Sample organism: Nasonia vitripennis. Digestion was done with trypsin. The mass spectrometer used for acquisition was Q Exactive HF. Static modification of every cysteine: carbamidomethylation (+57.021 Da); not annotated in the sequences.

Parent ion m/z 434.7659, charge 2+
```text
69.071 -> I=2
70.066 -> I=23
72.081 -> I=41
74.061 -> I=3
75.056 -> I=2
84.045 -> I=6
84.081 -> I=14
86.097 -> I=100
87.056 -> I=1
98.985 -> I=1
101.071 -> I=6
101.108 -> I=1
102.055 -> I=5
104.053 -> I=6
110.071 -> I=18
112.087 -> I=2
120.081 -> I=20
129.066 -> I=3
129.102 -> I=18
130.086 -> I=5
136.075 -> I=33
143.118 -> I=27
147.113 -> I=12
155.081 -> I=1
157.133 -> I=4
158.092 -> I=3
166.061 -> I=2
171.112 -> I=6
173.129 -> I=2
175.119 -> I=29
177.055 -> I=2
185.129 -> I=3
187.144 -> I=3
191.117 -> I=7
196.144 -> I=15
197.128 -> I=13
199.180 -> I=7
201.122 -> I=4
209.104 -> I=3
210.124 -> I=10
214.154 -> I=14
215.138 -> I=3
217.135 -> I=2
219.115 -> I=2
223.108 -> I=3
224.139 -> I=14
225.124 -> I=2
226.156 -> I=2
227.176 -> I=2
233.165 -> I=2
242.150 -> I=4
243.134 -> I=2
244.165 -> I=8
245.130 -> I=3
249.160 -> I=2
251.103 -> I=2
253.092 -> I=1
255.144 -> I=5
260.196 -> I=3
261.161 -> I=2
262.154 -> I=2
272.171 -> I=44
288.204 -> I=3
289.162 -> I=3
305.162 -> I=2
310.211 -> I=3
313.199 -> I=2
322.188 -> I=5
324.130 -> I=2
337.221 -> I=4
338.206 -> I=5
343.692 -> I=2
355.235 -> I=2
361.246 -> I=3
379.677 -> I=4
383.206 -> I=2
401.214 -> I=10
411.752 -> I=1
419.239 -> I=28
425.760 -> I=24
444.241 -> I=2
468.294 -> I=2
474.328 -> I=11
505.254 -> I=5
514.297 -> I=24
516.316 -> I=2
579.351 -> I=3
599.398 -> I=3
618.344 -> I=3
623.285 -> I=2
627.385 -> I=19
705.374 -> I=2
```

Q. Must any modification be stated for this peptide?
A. No modification to report.

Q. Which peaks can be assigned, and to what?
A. {"70.07": "P immonium", "84.05": "E-H2O immonium", "86.10": "L/I immonium", "101.07": "a1", "102.06": "E immonium", "112.09": "R-NH3 immonium", "158.09": "y1-NH3", "175.12": "y1", "199.18": "int. LI-CO", "214.15": "a2", "215.14": "int. LE-CO", "224.14": "b2-H2O", "225.12": "b2-NH3", "227.18": "int. LI", "242.15": "b2", "243.13": "int. LE", "255.14": "y2-NH3", "272.17": "y2", "337.22": "b3-H2O", "338.21": "b3-NH3", "355.24": "b3", "383.21": "y3-H2O", "401.21": "y3", "425.76": "prec-H2O++", "514.30": "y4", "579.35": "b5-H2O", "627.39": "y5"}

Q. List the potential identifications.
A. QLILEPR 98%